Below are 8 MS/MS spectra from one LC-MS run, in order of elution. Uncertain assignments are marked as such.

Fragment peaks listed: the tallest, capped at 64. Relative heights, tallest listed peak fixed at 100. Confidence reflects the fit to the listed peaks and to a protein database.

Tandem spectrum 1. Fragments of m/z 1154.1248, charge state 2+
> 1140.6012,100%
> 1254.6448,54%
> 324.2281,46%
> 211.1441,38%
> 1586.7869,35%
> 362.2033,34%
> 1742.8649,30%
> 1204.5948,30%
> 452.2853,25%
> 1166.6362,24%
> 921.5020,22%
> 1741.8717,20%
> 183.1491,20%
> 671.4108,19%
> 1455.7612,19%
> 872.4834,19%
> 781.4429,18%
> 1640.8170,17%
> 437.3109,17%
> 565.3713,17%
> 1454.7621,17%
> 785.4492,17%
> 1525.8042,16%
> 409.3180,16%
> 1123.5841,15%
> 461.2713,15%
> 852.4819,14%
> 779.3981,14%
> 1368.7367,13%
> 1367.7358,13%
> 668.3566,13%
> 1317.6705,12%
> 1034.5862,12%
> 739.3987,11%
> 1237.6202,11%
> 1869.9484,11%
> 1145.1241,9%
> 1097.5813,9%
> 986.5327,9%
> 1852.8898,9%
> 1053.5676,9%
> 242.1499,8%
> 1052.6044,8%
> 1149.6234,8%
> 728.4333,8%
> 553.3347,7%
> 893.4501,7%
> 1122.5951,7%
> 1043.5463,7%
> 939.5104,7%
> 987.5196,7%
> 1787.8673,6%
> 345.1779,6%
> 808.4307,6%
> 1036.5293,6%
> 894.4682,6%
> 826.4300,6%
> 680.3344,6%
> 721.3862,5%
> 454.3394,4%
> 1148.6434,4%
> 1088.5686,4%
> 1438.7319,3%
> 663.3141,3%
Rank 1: IPLLQTDASINPGNSGGPLVNTK at M+1
Assignment confidence: 0.95
Modified residues: none
Intensity explained: 82%
Bond coverage: 18 of 22
Neutral mass: 2306.235 Da (M+1 peak)
What each peak is: 1140.60 is y12 | 1254.64 is y13 | 324.23 is b3 | 211.14 is b2 | 362.20 is y3 | 1742.86 is y18+i | 452.29 is int. PLLQ | 1166.64 is b11 | 921.50 is b9-H2O | 1741.87 is y18 | 183.15 is a2 | 671.41 is y6 | 1455.76 is y15+i | 872.48 is y9 | 781.44 is b7 | 1640.82 is y17 | 437.31 is b4 | 565.37 is b5 | 1454.76 is y15 | 785.45 is y8 | 1525.80 is y16 | 409.32 is a4 | 1123.58 is y12-NH3 | 461.27 is y4 | 852.48 is b8 | 1368.74 is y14+i | 1367.74 is y14 | 668.36 is int. PLLQTD | 1034.59 is b10-H2O | 1237.62 is y13-NH3 | 1869.95 is y19 | 1145.12 is parent-NH3(2+) | 986.53 is y10 | 1852.89 is y19-NH3 | 242.15 is int. LQ | 1052.60 is b10 | 1149.62 is b11-NH3 | 728.43 is y7 | 553.33 is int. PLLQT | 1122.60 is y12-H2O | 1043.55 is y11 | 939.51 is b9 | 345.18 is y3-NH3 | 1148.64 is b11-H2O | 1088.57 is y22-NH3(2+)

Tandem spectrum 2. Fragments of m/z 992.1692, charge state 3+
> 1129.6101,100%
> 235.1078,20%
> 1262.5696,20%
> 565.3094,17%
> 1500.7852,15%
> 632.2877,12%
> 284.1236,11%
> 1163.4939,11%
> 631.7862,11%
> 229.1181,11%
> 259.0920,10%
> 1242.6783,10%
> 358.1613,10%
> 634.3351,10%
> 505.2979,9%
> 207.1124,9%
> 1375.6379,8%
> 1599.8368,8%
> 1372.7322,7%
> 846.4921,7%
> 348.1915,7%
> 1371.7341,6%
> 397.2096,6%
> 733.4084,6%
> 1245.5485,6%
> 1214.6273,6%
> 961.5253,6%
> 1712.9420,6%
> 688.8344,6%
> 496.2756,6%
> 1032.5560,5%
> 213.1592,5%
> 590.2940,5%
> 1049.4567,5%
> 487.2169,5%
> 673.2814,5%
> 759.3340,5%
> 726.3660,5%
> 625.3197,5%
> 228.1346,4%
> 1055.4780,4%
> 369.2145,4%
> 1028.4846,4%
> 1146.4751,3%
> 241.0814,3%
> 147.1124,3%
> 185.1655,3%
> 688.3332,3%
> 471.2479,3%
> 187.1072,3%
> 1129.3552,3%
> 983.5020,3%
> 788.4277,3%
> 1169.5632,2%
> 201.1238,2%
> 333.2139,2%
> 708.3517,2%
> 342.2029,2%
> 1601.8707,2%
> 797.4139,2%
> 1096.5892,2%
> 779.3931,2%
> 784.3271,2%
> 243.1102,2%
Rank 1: AYINQGESGENVLVEEIPADLVETAK[+58.0055]K
Assignment confidence: 0.70
Neutral mass: 2973.486 Da
What each peak is: 1129.61 is y10 | 235.11 is b2 | 1262.57 is b12 | 565.31 is y10(2+) | 1500.79 is y13 | 284.12 is int. PAD | 1163.49 is b11 | 229.12 is int. VE | 259.09 is int. EE | 1242.68 is y11 | 358.16 is int. VEE | 634.34 is y5 | 505.30 is y4 | 207.11 is a2 | 1375.64 is b13 | 1599.84 is y14 | 1372.73 is y12+i | 846.49 is y7 | 348.19 is b3 | 1371.73 is y12 | 397.21 is int. IPAD | 733.41 is y6 | 1245.55 is b12-NH3 | 961.53 is y8 | 1712.94 is y15 | 496.28 is int. PADLV | 1032.56 is y9 | 213.16 is int. VL | 590.29 is b5 | 1049.46 is b10 | 759.33 is b7-NH3 | 625.32 is int. PADLVE | 228.13 is int. IN | 1146.48 is b11-NH3 | 241.08 is int. EE-H2O | 147.11 is y1 | 185.17 is int. VL-CO | 471.25 is int. LVEE | 201.12 is int. VE-CO | 333.21 is y2 | 342.20 is int. LVE | 243.11 is int. NQ

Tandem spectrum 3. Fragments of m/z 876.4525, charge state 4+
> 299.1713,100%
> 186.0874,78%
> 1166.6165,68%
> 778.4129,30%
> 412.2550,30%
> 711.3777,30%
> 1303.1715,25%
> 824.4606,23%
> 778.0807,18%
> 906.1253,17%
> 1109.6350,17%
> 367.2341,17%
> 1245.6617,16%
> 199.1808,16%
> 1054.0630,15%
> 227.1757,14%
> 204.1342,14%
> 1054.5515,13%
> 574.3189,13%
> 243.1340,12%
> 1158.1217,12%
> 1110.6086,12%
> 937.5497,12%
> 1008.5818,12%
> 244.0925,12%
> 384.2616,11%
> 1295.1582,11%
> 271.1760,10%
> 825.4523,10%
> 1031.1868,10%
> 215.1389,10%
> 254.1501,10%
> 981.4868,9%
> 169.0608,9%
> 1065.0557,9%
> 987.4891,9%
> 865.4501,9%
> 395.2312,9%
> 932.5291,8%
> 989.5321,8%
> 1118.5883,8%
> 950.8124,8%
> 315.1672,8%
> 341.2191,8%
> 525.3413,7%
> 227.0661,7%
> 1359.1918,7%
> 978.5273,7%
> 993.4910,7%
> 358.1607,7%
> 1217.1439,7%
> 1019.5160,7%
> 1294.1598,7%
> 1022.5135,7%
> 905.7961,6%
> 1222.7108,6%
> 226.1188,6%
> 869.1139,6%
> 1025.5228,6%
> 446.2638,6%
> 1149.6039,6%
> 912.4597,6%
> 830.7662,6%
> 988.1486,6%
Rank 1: ANLLLEDQN[+0.9840]GTPQEDINRQELTAILHQLEGK at M+1
Assignment confidence: 0.90
Modified residues: deamidation on N9
Intensity explained: 74%
Bond coverage: 19 of 30
Source protein: Arginine--tRNA ligase (argS, Q6MLI2)
Taxon: Bdellovibrio bacteriovorus
Neutral mass: 3501.781 Da (M+1 peak)
What each peak is: 299.17 is b3 | 186.09 is b2 | 1166.62 is y20(2+) | 778.41 is y20(3+)+i | 412.26 is b4 | 711.38 is y6 | 1303.17 is y23(2+) | 824.46 is y7 | 778.08 is y20(3+) | 1109.64 is y10 | 1245.66 is y22(2+) | 199.18 is int. LL-CO | 1054.06 is y18(2+) | 227.18 is int. LL | 204.13 is y2 | 574.32 is y5 | 243.13 is int. LE | 937.55 is y8 | 1008.58 is y9 | 244.09 is int. DQ | 384.26 is a4 | 271.18 is a3 | 215.14 is int. LT | 169.06 is b2-NH3 | 395.23 is b4-NH3 | 989.53 is y17(2+) | 315.17 is y3-H2O | 341.22 is int. NLL | 525.34 is b5 | 358.16 is int. LED | 1217.14 is y21(2+) | 1019.52 is b27(3+) | 1294.16 is y23-H2O(2+) | 1222.71 is y11 | 226.12 is int. PQ | 869.11 is y23(3+) | 446.26 is y4 | 830.77 is y22(3+)

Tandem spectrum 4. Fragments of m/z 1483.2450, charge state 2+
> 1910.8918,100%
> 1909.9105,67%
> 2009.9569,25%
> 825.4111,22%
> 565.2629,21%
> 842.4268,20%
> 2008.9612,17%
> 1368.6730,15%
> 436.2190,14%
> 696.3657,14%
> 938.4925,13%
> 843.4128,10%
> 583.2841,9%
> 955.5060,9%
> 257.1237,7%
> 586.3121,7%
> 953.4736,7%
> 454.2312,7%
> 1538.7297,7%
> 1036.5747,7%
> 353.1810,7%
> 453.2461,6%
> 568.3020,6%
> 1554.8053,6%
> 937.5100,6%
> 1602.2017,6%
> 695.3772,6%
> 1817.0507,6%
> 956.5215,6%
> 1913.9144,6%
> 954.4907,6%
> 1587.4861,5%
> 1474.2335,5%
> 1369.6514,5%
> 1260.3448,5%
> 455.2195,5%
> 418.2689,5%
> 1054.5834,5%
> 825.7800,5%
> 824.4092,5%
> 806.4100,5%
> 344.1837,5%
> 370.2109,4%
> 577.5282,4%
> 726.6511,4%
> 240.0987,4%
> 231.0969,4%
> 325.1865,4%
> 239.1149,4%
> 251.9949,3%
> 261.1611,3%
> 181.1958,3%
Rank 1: QQLTELEIVPEEWGGSTIFC[+57.0215]EVSALK at M+2
Assignment confidence: 0.90
Modified residues: carbamidomethylation on C20
Intensity explained: 53%
Bond coverage: 9 of 25
Source protein: Translation initiation factor IF-2 (infB, Q6MMS6)
Taxon: Bdellovibrio bacteriovorus
Neutral mass: 2964.475 Da (M+2 peak)
What each peak is: 1909.91 is y17 | 2009.96 is y18+i | 825.41 is b7-NH3 | 842.43 is b7 | 2008.96 is y18 | 1368.67 is y13 | 696.37 is b6-NH3 | 938.49 is b8-NH3 | 955.51 is b8 | 257.12 is b2 | 953.47 is y8 | 454.23 is b4-NH3 | 1036.57 is b9-H2O | 353.18 is b3-NH3 | 453.25 is b4-H2O | 937.51 is b8-H2O | 695.38 is b6-H2O | 418.27 is y4 | 1054.58 is b9 | 824.41 is b7-H2O | 806.41 is y7 | 344.18 is int. LTE | 370.21 is b3 | 240.10 is b2-NH3 | 231.10 is int. TE | 239.11 is b2-H2O | 261.16 is int. IF

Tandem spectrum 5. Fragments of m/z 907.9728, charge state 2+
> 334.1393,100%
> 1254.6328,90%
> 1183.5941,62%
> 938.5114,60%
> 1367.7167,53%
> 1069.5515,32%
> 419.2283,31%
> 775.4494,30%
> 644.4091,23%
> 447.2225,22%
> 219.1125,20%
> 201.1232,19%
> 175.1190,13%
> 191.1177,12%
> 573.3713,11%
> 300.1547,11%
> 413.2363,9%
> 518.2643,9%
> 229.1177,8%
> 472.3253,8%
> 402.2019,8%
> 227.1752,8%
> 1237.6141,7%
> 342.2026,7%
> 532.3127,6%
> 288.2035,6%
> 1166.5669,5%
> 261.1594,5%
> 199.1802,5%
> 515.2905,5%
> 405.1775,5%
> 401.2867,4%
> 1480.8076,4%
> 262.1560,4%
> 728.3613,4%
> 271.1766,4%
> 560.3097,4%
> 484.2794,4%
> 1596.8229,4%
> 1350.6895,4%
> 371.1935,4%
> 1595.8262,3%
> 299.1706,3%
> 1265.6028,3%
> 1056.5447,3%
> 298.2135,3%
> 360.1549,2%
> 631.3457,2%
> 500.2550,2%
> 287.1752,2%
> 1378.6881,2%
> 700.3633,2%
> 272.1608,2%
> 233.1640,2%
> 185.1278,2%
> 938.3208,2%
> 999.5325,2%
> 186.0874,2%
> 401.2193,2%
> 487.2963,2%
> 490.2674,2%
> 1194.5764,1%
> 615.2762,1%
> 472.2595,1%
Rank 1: FADILANMYMATAILR at M+1
Assignment confidence: 0.99
Modified residues: none
Intensity explained: 90%
Bond coverage: 14 of 15
Source protein: Acyl-coenzyme A dehydrogenase (B9G79_08260, A0A1Z3N7Y6)
Taxon: Bdellovibrio bacteriovorus
Neutral mass: 1813.931 Da (M+1 peak)
What each peak is: 334.14 is b3 | 1254.63 is y11 | 1183.59 is y10 | 938.51 is y8 | 1367.72 is y12 | 1069.55 is y9 | 419.23 is a4 | 775.45 is y7 | 644.41 is y6 | 447.22 is b4 | 219.11 is b2 | 201.12 is int. DI-CO | 175.12 is y1 | 191.12 is a2 | 573.37 is y5 | 300.15 is int. ADI | 413.24 is int. ADIL | 229.12 is int. DI | 472.33 is y4 | 227.18 is int. IL | 1237.61 is y11-NH3 | 342.20 is int. DIL | 532.31 is a5 | 288.20 is y2 | 1166.57 is y10-NH3 | 199.18 is int. IL-CO | 401.29 is y3 | 1480.81 is y13 | 728.36 is b7-NH3 | 271.18 is y2-NH3 | 560.31 is b5 | 1596.82 is y14+i | 1350.69 is y12-NH3 | 1595.83 is y14 | 299.17 is int. LAN | 298.21 is int. ILA | 631.35 is b6 | 185.13 is int. LA | 186.09 is int. AN

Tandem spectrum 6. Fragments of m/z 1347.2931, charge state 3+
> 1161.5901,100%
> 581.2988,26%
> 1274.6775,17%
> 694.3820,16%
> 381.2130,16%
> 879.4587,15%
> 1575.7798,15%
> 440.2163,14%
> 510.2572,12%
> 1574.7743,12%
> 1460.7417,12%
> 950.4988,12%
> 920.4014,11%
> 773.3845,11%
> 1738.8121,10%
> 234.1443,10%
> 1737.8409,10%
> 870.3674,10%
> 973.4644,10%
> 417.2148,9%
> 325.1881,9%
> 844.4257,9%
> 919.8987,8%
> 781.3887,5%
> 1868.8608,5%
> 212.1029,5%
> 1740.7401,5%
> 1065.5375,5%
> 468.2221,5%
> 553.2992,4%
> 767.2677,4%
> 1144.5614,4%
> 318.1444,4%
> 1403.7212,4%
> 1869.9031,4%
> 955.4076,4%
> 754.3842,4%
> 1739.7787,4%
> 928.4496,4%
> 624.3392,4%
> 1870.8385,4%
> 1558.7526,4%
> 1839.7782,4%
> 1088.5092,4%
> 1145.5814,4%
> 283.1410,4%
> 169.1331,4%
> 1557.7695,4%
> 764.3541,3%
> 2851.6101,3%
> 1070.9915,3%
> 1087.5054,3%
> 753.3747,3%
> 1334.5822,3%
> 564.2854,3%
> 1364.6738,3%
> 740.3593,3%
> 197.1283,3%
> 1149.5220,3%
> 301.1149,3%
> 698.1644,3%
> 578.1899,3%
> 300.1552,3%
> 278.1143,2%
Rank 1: GYPVQDLAENC[+57.0215]SFEEVAFLMYNGELPNAGQLAEFSK at M+2
Assignment confidence: 0.90
Alternatives: GYPVQDLAENC[+57.0215]SFEEVAFLMYN[+0.9840]GELPNAGQLAEFSK at M+1, 0.05
Modified residues: carbamidomethylation on C11
Intensity explained: 78%
Bond coverage: 21 of 35
Source protein: Citrate synthase (B9G79_06715, A0A1Z3N722)
Taxon: Bdellovibrio bacteriovorus
Neutral mass: 4038.857 Da (M+2 peak)
What each peak is (top candidate): 1161.59 is y11 | 581.30 is y5 | 1274.68 is y12 | 694.38 is y6 | 381.21 is y3 | 879.46 is y8 | 1575.78 is y15+i | 440.22 is int. PVQD | 510.26 is y4 | 1574.77 is y15 | 1460.74 is y14 | 950.50 is y9 | 773.38 is b7 | 1738.81 is y31-NH3(2+) | 234.14 is y2 | 1737.84 is y16 | 973.46 is b9 | 417.21 is b4 | 325.19 is int. PVQ | 844.43 is b8 | 1868.86 is y17 | 212.10 is int. PN | 468.22 is int. PNAGQ | 553.30 is int. PVQDL | 1144.56 is y11-NH3 | 318.14 is b3 | 1403.72 is y13 | 624.34 is int. PVQDLA | 1088.51 is b10+i | 283.14 is int. PNA | 169.13 is int. PV-CO | 1557.77 is y15-NH3 | 1087.51 is b10 | 1334.58 is b12 | 197.13 is int. PV | 301.11 is int. NGE | 300.16 is int. DLA | 278.11 is int. YN

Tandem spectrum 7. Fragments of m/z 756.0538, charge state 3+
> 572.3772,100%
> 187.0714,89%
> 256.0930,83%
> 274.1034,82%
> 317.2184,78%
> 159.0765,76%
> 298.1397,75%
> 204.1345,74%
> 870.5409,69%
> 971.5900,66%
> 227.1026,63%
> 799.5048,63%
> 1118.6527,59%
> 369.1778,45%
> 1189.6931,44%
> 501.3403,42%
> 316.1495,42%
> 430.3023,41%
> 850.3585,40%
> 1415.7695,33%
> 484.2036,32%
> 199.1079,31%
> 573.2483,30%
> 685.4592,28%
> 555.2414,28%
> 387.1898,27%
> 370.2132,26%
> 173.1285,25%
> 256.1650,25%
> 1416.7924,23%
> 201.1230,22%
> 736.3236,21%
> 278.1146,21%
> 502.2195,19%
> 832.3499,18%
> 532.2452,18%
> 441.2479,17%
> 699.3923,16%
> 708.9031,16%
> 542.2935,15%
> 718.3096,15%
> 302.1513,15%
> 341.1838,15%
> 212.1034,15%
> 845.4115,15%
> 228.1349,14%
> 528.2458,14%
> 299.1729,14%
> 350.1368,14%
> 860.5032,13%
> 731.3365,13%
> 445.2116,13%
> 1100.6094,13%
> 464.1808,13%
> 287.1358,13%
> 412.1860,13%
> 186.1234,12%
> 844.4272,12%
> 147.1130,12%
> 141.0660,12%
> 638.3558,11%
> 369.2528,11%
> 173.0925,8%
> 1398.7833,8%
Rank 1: DASLDAYNPEAFTANIAAIIGK at M+1
Assignment confidence: 0.99
Modified residues: none
Intensity explained: 85%
Bond coverage: 18 of 21
Source protein: Electron transfer flavoprotein subunit alpha (B9G79_00055, A0A1Z3N3L6)
Taxon: Bdellovibrio bacteriovorus
Neutral mass: 2265.140 Da (M+1 peak)
What each peak is: 572.38 is y6 | 187.07 is b2 | 256.09 is b3-H2O | 274.10 is b3 | 317.22 is y3 | 159.08 is a2 | 298.14 is int. PEA | 204.13 is y2 | 870.54 is y9 | 971.59 is y10 | 227.10 is int. PE | 799.50 is y8 | 1118.65 is y11 | 369.18 is b4-H2O | 1189.69 is y12 | 501.34 is y5 | 316.15 is int. SLD | 430.30 is y4 | 850.36 is b8 | 484.20 is b5-H2O | 199.11 is int. PE-CO | 573.25 is b6 | 685.46 is y7 | 555.24 is b6-H2O | 387.19 is b4 | 173.13 is int. SL-CO | 256.17 is int. IAA | 201.12 is int. SL | 278.11 is int. YN | 502.22 is b5 | 832.35 is b8-H2O | 699.39 is y14-H2O(2+) | 718.31 is b7-H2O | 212.10 is int. NP | 228.13 is int. NI | 299.17 is int. ANI | 350.14 is int. DAY | 445.21 is int. PEAF | 464.18 is int. DAYN | 287.14 is int. TAN | 412.19 is int. NPEA | 186.12 is y2-H2O | 147.11 is y1 | 369.25 is int. IAAI | 173.09 is int. TA

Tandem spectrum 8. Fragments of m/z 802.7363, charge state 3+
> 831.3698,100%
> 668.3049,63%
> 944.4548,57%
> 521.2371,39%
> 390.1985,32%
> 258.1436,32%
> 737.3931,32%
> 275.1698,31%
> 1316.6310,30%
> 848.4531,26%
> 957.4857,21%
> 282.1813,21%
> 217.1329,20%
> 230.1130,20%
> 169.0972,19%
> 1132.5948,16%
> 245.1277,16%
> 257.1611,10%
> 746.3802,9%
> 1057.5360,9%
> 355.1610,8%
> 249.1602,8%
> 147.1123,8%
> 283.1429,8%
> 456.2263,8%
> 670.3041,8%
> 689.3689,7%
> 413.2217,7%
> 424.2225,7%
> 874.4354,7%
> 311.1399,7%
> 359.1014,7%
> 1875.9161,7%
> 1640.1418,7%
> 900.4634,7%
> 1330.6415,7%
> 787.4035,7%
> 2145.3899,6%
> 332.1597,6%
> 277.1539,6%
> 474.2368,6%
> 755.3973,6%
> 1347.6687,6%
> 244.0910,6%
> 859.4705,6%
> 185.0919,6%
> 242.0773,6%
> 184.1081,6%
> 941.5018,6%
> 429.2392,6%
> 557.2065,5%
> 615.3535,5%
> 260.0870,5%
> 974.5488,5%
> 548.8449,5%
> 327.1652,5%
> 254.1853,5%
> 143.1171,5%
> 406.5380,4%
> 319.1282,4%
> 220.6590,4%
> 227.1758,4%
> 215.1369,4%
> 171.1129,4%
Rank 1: GATPFPAIYGIGDSLIYFMDQK at M+2
Assignment confidence: 0.99
Modified residues: none
Intensity explained: 78%
Bond coverage: 13 of 21
Source protein: 4-hydroxyphenylpyruvate dioxygenase (B9G79_01780, A0A1Z3N4I5)
Taxon: Bdellovibrio bacteriovorus
Neutral mass: 2405.187 Da (M+2 peak)
What each peak is: 831.37 is y6 | 668.30 is y5 | 944.45 is y7 | 521.24 is y4 | 390.20 is y3 | 258.14 is y2-NH3 | 737.39 is b8-H2O | 275.17 is y2 | 1316.63 is y11 | 957.49 is b10-H2O | 282.18 is int. PAI | 217.13 is int. PF-CO | 230.11 is b3 | 169.10 is int. PA | 245.13 is int. PF | 257.16 is y2-H2O | 1057.54 is y8 | 249.16 is int. IY-CO | 147.11 is y1 | 283.14 is int. YF-CO | 456.23 is b5-H2O | 689.37 is int. PFPAIY | 424.22 is int. IYF | 311.14 is int. YF | 900.46 is b9-H2O | 277.15 is int. IY | 474.24 is b5 | 755.40 is b8 | 1347.67 is b14 | 244.09 is int. DQ | 242.08 is int. GDS-H2O | 557.21 is int. YFMD | 260.09 is int. GDS | 327.17 is b4 | 143.12 is int. GI-CO | 227.18 is int. LI | 171.11 is int. GI

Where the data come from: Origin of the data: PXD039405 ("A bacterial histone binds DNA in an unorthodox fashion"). Conditions of this sample: organism: Bdellovibrio bacteriovorus; material: cells; extract: whole cell extract; method: Q Exactive, HCD, 120 min gradient. For digestion, trypsin was used. Ions fragmented via HCD.